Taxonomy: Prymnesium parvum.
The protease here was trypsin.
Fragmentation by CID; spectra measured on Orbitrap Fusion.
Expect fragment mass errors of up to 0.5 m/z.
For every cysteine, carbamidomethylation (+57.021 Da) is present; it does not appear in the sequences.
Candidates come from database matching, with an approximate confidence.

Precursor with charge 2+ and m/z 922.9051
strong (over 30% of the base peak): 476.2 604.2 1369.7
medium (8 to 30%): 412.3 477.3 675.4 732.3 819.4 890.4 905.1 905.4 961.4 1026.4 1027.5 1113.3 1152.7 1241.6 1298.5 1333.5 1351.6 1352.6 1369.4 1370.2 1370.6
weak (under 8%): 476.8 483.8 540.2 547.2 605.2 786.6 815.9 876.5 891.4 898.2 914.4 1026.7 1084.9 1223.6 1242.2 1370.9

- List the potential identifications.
  CIMSTYQAASGAGAPGM[Oxidation]R
ID confidence: very strong

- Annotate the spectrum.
  * 476.2 = y(4)
* 604.2 = y(6)
* 1369.7 = b(14)
* 819.4 = y(9)
* 890.4 = y(10)
* 732.3 = y(8)
* 1352.6 = b(14)-NH3
* 1113.3 = b(10)
* 1351.6 = b(14)-H2O
* 1241.6 = b(12)
* 961.4 = y(11)
* 1026.4 = b(9)
* 1298.5 = b(13)
* 675.4 = y(7)
* 891.4 = y(10) 13C
* 1223.6 = b(12)-H2O
* 605.2 = y(6) 13C
* 786.6 = y(16)++
* 547.2 = y(5)